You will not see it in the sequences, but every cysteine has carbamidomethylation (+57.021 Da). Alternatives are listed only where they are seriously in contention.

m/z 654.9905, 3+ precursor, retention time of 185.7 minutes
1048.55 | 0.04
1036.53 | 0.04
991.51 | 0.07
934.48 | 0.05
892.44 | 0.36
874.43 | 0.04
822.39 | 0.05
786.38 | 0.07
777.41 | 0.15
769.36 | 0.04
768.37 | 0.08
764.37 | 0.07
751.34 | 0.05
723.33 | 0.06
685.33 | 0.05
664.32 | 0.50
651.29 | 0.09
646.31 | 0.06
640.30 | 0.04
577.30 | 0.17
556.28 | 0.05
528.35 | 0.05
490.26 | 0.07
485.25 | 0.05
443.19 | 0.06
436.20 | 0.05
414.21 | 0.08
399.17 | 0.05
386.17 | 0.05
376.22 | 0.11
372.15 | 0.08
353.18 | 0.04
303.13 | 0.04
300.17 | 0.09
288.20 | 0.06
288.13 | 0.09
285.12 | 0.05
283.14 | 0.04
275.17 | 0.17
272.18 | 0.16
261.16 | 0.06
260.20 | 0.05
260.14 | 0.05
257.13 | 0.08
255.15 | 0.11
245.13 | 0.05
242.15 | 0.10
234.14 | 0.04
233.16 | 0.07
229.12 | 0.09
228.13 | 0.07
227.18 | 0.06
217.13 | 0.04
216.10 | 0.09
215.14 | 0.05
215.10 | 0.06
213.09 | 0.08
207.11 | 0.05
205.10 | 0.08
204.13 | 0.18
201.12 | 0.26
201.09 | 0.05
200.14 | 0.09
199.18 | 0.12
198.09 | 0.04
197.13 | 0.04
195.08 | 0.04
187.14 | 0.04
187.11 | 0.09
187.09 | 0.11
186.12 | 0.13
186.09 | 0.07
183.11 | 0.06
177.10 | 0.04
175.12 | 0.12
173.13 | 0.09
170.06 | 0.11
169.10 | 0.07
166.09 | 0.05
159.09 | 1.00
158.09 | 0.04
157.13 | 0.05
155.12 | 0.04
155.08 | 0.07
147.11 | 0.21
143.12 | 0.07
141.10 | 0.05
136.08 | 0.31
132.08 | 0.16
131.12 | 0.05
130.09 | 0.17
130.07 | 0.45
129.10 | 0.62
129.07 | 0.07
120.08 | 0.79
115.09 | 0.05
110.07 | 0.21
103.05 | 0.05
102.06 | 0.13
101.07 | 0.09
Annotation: 102.06 is immonium E, 129.10 is y1-H2O, 130.09 is y1-NH3, 147.11 is y1, 159.09 is immonium W, 186.12 is y2-H2O, 187.11 is y2-NH3, 204.13 is y2, 257.13 is internal NAA, 272.18 is a2, 275.17 is y3, 285.12 is internal SNT-H2O, 300.17 is b2, 303.13 is internal SNT, 376.22 is y4, 386.17 is internal NAAE, 414.21 is b3, 485.25 is b4, 490.26 is y5, 556.28 is b5, 577.30 is y6, 646.31 is y7-H2O, 664.32 is y7, 685.33 is b6, 768.37 is b7-H2O, 769.36 is b7-NH3, 777.41 is y8, 786.38 is b7, 874.43 is y9-H2O, 892.44 is y9, 991.51 is y10
Interpretation: WLNAAETWVDISSNTAGK
Confidence in the match: high
PTMs: none
Calculated mass: 1961.9483 Da
Mass error: +0.7 ppm
Intensity explained: 45%
Protein match: Neutral alpha-glucosidase AB (GANAB, Q14697)
Measured neutral mass: 1961.950 Da

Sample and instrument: This one is from Homo sapiens. Peptides were fragmented with HCD.